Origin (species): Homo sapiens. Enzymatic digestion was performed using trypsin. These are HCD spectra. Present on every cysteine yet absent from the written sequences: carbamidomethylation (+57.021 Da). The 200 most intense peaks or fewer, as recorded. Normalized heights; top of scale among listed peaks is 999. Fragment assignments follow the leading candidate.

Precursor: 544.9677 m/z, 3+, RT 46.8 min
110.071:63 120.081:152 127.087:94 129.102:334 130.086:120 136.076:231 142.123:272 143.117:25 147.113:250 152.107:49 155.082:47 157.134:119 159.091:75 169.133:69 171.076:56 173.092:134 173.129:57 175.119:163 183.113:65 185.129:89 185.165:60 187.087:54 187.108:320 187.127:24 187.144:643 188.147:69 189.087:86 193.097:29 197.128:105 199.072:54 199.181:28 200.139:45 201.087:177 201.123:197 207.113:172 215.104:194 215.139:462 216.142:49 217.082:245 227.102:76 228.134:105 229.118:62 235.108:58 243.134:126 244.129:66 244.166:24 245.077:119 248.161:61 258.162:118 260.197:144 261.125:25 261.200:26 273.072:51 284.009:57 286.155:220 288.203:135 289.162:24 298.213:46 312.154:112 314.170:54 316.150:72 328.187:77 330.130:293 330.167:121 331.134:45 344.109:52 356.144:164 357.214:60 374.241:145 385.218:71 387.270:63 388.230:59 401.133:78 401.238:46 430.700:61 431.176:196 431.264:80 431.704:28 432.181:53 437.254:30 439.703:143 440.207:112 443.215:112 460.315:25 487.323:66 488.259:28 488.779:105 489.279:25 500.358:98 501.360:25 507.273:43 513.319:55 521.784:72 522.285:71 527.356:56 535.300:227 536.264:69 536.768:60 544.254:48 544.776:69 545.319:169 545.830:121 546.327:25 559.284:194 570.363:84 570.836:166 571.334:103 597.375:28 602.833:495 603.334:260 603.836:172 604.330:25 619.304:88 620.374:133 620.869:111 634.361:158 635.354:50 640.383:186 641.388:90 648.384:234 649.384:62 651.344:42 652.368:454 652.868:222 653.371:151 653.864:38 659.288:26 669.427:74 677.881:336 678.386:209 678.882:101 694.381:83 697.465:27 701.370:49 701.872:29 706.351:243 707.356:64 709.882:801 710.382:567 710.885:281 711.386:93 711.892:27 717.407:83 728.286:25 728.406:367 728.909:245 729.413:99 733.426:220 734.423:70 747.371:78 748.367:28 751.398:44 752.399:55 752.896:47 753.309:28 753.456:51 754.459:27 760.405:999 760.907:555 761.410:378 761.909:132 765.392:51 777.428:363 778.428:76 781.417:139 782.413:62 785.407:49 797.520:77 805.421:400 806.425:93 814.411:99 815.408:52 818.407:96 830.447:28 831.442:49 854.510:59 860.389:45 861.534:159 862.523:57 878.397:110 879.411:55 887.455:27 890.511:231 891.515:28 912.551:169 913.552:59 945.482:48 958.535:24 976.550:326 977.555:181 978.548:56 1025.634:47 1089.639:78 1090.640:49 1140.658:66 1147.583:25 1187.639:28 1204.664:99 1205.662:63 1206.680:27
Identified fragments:
y1 +K	147.113
y2 +L	260.197
y3 +N	374.241
y4 +I	487.323
y4++	244.166
y5 +M(+15.99)	634.361
y6 +V	733.426
y7++ +K	431.264
y8 +D	976.550
y8++	488.779
y9 +I	1089.639
y10 +D	1204.664
y10++	602.833
y11++ +V	652.368
y12++ +D	709.882
y13++ +T	760.405
y13+++	507.273
b2 +IT	215.139
b3 +D	330.167
y1-H2O	129.102
y1-NH3	130.086
y3-NH3	357.214
y5-CH4SO	570.363
y6-CH4SO	669.427
y7-CH4SO	797.520
y8-CH4SO	912.551
y8-H2O	958.535
y9-CH4SO	1025.634
y10-CH4SO	1140.658
y10-NH3	1187.639
y10-CH4SO++	570.836
y11-CH4SO++	620.374
y12-CH4SO++	677.881
y12-NH3++	701.370
y13-CH4SO++	728.406
y13-H2O++	751.398
b2-H2O	197.128
b3-H2O	312.154
a2	187.144
TDV internal	316.150
VDI internal	328.187
DVD internal	330.130
TDVD internal	431.176
DVDI internal	443.215
a2 M+1	188.147
b2 M+1	216.142
y2 M+1	261.200
DVD internal M+1	331.134
TDVD internal M+1	432.181
y8++ M+1	489.279
y10-CH4SO++ M+1	571.334
y10++ M+1	603.334
y10++ M+2	603.836
y11++ M+1	652.868
y11++ M+2	653.371
y12-CH4SO++ M+1	678.386
y12-CH4SO++ M+2	678.882
y12-NH3++ M+1	701.872
y12++ M+1	710.382
y12++ M+2	710.885
y12++ M+3	711.386
y13-CH4SO++ M+1	728.909
y13-CH4SO++ M+2	729.413
y6 M+1	734.423
y13++ M+1	760.907
y13++ M+2	761.410
y13++ M+3	761.909
y8-CH4SO M+1	913.552
y8 M+1	977.555
y9 M+1	1090.640
y10 M+1	1205.662
Best hit: ITDVDIDKVM(+15.99)INLK
Confidence: firm
Mods: oxidation on M10
Chemical formula: C71H125N17O24S
Neutral mass: 1631.881 Da
Order not shown by the fragments: none